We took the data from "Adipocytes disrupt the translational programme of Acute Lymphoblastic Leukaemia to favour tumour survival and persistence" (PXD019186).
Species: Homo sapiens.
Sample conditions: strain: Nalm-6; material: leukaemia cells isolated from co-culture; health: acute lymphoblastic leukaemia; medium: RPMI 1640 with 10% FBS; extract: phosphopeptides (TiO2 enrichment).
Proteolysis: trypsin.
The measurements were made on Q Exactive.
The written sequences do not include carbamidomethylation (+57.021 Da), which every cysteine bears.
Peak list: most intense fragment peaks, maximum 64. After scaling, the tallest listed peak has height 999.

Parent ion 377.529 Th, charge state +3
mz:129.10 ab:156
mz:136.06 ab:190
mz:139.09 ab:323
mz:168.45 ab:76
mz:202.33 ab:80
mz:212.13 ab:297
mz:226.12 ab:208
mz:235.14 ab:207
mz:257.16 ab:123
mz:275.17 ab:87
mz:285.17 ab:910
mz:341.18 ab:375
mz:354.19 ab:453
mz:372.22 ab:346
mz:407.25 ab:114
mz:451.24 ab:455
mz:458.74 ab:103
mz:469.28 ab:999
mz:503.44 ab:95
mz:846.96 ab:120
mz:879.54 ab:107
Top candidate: RQS[Phospho]PLPPQK
Match confidence: 99%
Modified residues: phosphorylation on S3
Formula: C46H80N15O16P
Bond coverage: 4 of 8
Measured neutral mass: 1129.565 Da
Fragment ions:
| m/z | ion |
|---|---|
| 275.17 | y2 |
| 372.22 | y3 |
| 469.28 | y4 |
| 235.14 | y4++ |
| 285.17 | b2 |
| 129.10 | y1-H2O |
| 257.16 | y2-H2O |
| 354.19 | b3-H3PO4 |
| 451.24 | b4-H3PO4 |
| 226.12 | internal PQ |